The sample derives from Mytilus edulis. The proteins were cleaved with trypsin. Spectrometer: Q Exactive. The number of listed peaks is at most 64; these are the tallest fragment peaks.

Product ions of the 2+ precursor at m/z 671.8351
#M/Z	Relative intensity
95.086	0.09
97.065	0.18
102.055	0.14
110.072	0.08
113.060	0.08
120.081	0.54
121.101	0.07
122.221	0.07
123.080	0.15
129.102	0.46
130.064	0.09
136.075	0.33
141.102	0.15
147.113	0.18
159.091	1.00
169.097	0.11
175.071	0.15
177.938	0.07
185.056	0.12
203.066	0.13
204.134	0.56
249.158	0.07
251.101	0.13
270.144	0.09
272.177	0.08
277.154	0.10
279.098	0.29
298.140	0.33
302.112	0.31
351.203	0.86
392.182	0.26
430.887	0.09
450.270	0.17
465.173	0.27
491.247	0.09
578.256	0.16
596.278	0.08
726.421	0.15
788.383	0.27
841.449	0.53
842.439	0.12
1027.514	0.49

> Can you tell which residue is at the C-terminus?
Lysine (K)

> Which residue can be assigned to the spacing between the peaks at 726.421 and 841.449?
With a residue mass of 115.027, aspartate (D) matches the gap of 115.028.

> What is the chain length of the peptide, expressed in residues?
The peptide has 11 residues.

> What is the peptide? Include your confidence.
DSLWDYLVFGK
Probability correct: 99%

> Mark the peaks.
147.113,y_1
204.134,y_2
351.203,y_3
450.270,y_4
726.421,y_6
841.449,y_7
1027.514,y_8
203.066,b_2
129.102,y_1-H2O
185.056,b_2-H2O
298.140,b_3-H2O
175.071,a_2
249.158,internal YL-CO
251.101,internal DY-CO
277.154,internal YL
279.098,internal DY
302.112,internal WD
392.182,internal DYL
465.173,internal WDY
491.247,internal DYLV
120.081,imm(F)
136.075,imm(Y)
159.091,imm(W)

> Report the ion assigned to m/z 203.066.
You are looking at b_2 at m/z 203.066, which corresponds to the first 2 residues (DS), charge 1+.

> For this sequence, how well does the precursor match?
Calculated m/z 671.8375 implies an error of -3.6 ppm.